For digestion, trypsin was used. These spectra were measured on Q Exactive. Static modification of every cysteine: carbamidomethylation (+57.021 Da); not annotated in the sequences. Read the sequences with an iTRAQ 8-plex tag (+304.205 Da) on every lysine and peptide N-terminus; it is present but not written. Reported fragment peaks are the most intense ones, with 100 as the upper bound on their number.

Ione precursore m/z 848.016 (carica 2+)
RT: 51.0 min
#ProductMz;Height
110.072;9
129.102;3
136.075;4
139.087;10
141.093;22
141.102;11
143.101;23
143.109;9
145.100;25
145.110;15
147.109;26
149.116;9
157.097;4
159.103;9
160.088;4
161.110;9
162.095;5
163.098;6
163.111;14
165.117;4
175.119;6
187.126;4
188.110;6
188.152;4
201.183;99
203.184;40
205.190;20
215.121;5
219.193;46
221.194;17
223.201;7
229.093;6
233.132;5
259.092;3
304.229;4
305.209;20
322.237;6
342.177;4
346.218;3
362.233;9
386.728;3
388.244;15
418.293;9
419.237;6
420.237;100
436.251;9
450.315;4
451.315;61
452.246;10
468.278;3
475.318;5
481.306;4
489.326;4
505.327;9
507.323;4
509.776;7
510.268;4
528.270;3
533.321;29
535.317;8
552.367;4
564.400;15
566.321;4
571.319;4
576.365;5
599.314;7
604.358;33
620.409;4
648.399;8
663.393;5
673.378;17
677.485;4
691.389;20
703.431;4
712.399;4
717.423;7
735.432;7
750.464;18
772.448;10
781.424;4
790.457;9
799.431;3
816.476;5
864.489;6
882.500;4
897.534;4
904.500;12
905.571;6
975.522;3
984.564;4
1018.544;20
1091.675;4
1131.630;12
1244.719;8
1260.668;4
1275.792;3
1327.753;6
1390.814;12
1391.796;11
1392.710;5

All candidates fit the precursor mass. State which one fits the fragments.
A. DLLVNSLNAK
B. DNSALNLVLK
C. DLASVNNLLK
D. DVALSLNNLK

C, that is, DLASVNNLLK. The counts of b and y ions that match are 5 for A, 6 for B, 15 for C and 9 for D.

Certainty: 0.99
Peaks accounted for: 305.209 = whole tag, 342.177 = NNL internal, 420.237 = b(1), 451.315 = y(1), 505.327 = a(2), 533.321 = b(2), 564.400 = y(2), 576.365 = a(3), 604.358 = b(3), 663.393 = a(4), 673.378 = b(4)-H2O, 677.485 = y(3), 691.389 = b(4), 772.448 = b(5)-H2O, 790.457 = b(5), 904.500 = b(6), 905.571 = y(5), 1018.544 = b(7), 1091.675 = y(7), 1131.630 = b(8), 1244.719 = b(9), 1275.792 = y(9)
Probably co-isolated: M(+15.99)FLSFPTTK (2+), giving 552.367 = y(2), 599.314 = b(2), 712.399 = b(3), 750.464 = y(4), 799.431 = b(4), 897.534 = y(5), 984.564 = y(6)